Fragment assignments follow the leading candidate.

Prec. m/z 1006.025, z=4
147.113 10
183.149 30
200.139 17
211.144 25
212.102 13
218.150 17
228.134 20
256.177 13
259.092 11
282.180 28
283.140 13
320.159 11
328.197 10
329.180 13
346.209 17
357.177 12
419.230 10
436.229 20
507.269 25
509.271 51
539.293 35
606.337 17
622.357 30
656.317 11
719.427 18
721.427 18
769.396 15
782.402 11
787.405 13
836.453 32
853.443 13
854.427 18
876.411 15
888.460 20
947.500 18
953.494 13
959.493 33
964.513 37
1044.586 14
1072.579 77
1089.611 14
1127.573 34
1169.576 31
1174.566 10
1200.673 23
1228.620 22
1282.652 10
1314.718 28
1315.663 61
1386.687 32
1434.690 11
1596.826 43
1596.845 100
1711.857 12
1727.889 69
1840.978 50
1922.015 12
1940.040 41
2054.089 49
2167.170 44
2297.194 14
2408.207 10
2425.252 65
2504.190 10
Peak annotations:
- 147.113: y1 +K
- 218.150: y2 +A
- 346.209: y3 +Q
- 509.271: y4 +Y
- 622.357: y5 +L
- 721.427: y6 +V
- 836.453: y7 +D
- 964.513: y8 +Q
- 1127.573: y9 +Y
- 1228.620: y10 +T
- 1315.663: y11 +S
- 1386.687: y12 +A
- 1596.826: y14 +PL
- 256.177: b2 +RV
- 539.293: b5 +PAD
- 787.405: b7 +TF
- 888.460: b8 +T
- 959.493: b9 +A
- 1072.579: b10 +L
- 1200.673: b11 +K
- 1314.718: b12 +N
- 1596.845: b15 +PNA
- 1727.889: b16 +M
- 1840.978: b17 +L
- 1940.040: b18 +V
- 2054.089: b19 +N
- 2167.170: b20 +L
- 2425.252: b22 +EE
- 200.139: y2-H2O
- 328.197: y3-H2O
- 329.180: y3-NH3
- 854.427: y15-H2O(2+)
- 769.396: b7-H2O
- 1922.015: b18-H2O
- 2408.207: b22-NH3
- 1044.586: a10
- 183.149: int. PL-CO
- 211.144: int. PL
- 212.102: int. NP
- 228.134: int. NL
- 259.092: int. EE
- 282.180: int. PLA
- 283.140: int. PNA
- 320.159: int. FTA
- 357.177: int. NLE
Best match: RVPADTFTALKNPNAMLVNLEEPLASTYQDVLYQAK (confidence 99%)
PTMs: none
Elemental formula: C180H286N46O56S
Theoretical neutral mass: 4020.0667 Da
Explained intensity: 82%
Bond coverage: 27 of 35
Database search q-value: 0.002

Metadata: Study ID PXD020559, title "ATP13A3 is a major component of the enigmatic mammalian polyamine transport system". Species: Cricetulus griseus. The study asks why mutant Chinese hamster ovary cells (CHO-MG) take up less polyamine and resist the polyamine synthesis inhibitor MGBG. Label-free membrane proteomics compared four biological replicates each of wild-type CHO and CHO-MG cells, alongside genome sequencing and knockdown or complementation of ATP13A3. Experimental condition: strain: CHO cells; material: cells; extract: membrane fraction. The enzyme used for digestion was trypsin. Instrument: Q Exactive HF. Fragments with a clear isotope pattern were recalculated as singly charged ions.